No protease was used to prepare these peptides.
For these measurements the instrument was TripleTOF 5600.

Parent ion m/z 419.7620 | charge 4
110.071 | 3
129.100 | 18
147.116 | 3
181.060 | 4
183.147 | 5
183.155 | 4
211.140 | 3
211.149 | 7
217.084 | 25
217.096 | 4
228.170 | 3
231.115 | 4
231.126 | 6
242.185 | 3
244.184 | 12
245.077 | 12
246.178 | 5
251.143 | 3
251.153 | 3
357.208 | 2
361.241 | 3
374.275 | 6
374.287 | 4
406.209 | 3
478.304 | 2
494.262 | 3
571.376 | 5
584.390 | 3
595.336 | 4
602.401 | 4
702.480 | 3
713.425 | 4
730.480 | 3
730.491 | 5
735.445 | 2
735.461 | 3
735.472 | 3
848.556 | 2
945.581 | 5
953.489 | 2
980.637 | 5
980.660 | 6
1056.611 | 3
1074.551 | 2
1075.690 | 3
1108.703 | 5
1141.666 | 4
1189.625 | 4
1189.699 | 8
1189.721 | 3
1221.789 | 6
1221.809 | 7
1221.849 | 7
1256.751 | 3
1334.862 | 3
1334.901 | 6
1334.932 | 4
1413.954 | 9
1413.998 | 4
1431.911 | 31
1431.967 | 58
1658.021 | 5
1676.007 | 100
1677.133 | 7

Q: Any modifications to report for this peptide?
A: No, nothing to report.

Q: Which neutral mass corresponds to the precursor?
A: The m/z less the proton mass (1.00728), all multiplied by 4, is 1675.019 Da.

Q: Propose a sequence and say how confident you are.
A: DEPILKHLKDIKVK
Probability: 0.99
Other candidates: none

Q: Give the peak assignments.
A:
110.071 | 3 [H immonium]
129.100 | 18 [y1-18]
147.116 | 3 [y1]
181.060 | 4 [?]
183.147 | 5 [?]
183.155 | 4 [?]
211.140 | 3 [?]
211.149 | 7 [?]
217.084 | 25 [a2]
217.096 | 4 [?]
228.170 | 3 [y2-18]
231.115 | 4 [?]
231.126 | 6 [?]
242.185 | 3 [?]
244.184 | 12 [y4^2+]
245.077 | 12 [b2]
246.178 | 5 [y2]
251.143 | 3 [?]
251.153 | 3 [?]
357.208 | 2 [internal-LKD]
361.241 | 3 [?]
374.275 | 6 [y3]
374.287 | 4 [?]
406.209 | 3 [?]
478.304 | 2 [?]
494.262 | 3 [?]
571.376 | 5 [?]
584.390 | 3 [y5-18]
595.336 | 4 [b10^2+]
602.401 | 4 [y5]
702.480 | 3 [?]
713.425 | 4 [?]
730.480 | 3 [y6]
730.491 | 5 [?]
735.445 | 2 [?]
735.461 | 3 [?]
735.472 | 3 [?]
848.556 | 2 [?]
945.581 | 5 [?]
953.489 | 2 [?]
980.637 | 5 [y8]
980.660 | 6 [?]
1056.611 | 3 [b9-18]
1074.551 | 2 [?]
1075.690 | 3 [?]
1108.703 | 5 [y9]
1141.666 | 4 [?]
1189.625 | 4 [b10]
1189.699 | 8 [?]
1189.721 | 3 [?]
1221.789 | 6 [?]
1221.809 | 7 [y10]
1221.849 | 7 [?]
1256.751 | 3 [?]
1334.862 | 3 [?]
1334.901 | 6 [y11]
1334.932 | 4 [?]
1413.954 | 9 [y12-18]
1413.998 | 4 [?]
1431.911 | 31 [?]
1431.967 | 58 [y12]
1658.021 | 5 [?]
1676.007 | 100 [parent]
1677.133 | 7 [?]